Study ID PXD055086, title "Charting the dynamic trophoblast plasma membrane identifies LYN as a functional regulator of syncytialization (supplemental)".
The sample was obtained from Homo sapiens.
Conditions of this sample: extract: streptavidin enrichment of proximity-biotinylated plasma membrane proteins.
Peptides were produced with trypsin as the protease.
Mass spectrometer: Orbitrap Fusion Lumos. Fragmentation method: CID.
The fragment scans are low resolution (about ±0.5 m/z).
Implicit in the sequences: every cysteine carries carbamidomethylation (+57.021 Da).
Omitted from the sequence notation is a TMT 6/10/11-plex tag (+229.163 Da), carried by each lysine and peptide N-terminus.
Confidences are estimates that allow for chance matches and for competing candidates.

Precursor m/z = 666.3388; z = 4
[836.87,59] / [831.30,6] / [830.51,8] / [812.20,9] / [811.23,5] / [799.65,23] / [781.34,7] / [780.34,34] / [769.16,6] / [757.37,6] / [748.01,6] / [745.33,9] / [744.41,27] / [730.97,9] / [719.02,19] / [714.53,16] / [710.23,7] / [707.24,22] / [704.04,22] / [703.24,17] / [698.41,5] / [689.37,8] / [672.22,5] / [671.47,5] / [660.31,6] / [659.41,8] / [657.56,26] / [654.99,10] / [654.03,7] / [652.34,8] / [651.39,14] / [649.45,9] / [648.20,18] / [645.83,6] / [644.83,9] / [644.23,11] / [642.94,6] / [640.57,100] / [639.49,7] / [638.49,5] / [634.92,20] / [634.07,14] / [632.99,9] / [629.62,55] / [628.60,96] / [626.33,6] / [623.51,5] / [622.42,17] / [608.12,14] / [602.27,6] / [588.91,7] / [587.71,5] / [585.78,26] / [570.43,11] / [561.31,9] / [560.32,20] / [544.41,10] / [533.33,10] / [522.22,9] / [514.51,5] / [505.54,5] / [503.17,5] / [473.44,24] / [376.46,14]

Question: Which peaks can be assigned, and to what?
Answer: 376.46 is y1 +K; 473.44 is y2 +P; 544.41 is y3 +A; 744.41 is y5 +AE; 799.65 is y12^2; 628.60 is y14^3 +ER; 522.22 is b2 +YE; 651.39 is b3 +E; 780.34 is b4 +E; 640.57 is b13^3; 533.33 is b6^2 or y12^3; 652.34 is b3 iso1; 745.33 is y5 iso1; 781.34 is b4 iso1

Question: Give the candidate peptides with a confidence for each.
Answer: YEEEERPNEIREDAEAPK, 0.99

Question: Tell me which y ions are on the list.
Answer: y1, y2, y3, y5, y12 and y14.